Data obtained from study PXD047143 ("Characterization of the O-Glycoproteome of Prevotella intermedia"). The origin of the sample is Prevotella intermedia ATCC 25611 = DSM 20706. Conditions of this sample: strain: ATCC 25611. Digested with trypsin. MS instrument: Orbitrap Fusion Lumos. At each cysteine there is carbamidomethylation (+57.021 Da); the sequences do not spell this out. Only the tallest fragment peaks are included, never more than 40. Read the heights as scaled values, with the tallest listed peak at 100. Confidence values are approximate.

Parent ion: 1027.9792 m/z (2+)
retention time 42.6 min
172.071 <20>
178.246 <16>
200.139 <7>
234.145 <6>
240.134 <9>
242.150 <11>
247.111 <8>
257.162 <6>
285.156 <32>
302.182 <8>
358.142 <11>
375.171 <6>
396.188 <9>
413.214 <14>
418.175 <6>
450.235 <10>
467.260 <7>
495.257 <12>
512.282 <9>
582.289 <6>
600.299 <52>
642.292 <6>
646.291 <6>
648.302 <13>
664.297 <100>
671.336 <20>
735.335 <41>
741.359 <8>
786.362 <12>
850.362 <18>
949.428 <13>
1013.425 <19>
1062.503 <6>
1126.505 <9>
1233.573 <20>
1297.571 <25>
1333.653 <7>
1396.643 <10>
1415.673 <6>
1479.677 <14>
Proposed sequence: GNLQVM(ox)VGNLYDAPGM(ox)ESK
Estimated confidence: very strong
Mods: oxidation on M6 and oxidation on M16; Formula: C86H139N23O31S2; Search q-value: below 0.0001; Neutral mass: 2053.944 Da
Ion assignments:
664.297  y6+
600.299  y6-CH4SO+
735.335  y7+
285.156  b3+
1297.571  y12+
1233.573  y12-CH4SO+
172.071  b2+
671.336  y7-CH4SO+
1013.425  y9+
850.362  y8+
1479.677  y14-CH4SO+
413.214  b4+
949.428  y9-CH4SO+
495.257  b5-NH3+
786.362  y8-CH4SO+
242.150  int LQ
1396.643  y13+
1126.505  y10+
396.188  b4-NH3+
512.282  b5+
741.359  b7-NH3+
247.111  int VM(ox)
418.175  int M(ox)VGN
257.162  a3+
1062.503  y10-CH4SO+
234.145  y2+
642.292  b6-NH3+
646.291  y6-H2O+
375.171  int QVM(ox)